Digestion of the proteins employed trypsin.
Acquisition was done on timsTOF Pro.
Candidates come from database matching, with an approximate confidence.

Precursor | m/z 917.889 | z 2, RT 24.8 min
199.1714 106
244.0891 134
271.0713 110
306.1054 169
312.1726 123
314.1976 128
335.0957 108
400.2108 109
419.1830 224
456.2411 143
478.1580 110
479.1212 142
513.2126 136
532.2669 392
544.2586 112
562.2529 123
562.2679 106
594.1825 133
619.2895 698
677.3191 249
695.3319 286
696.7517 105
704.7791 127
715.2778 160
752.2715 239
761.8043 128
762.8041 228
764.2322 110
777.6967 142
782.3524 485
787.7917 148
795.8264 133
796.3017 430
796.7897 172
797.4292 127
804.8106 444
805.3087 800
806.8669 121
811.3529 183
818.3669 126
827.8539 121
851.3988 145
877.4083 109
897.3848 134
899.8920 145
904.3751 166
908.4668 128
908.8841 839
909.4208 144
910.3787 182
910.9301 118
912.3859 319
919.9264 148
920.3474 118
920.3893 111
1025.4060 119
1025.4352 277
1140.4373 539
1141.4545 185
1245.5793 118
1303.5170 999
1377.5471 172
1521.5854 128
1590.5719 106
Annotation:
1303.5170 y10
908.8841 prec-18^2
805.3087 y12^2+i
619.2895 y5
782.3524 y6
804.8106 y12^2
796.3017 y12-17^2
532.2669 b4
695.3319 b5
1025.4352 y8
677.3191 b5-18
306.1054 internal-SW(+31.99)
513.2126 y8^2
244.0891 internal-NE
314.1976 b3
1521.5854 y11
312.1726 y2
544.2586 y4-18
562.2679 y4
Peptide: LISW(+31.99)YDNEYGYSHR (0.90)
Theoretical neutral mass: 1833.7958 Da | Matched intensity: 50%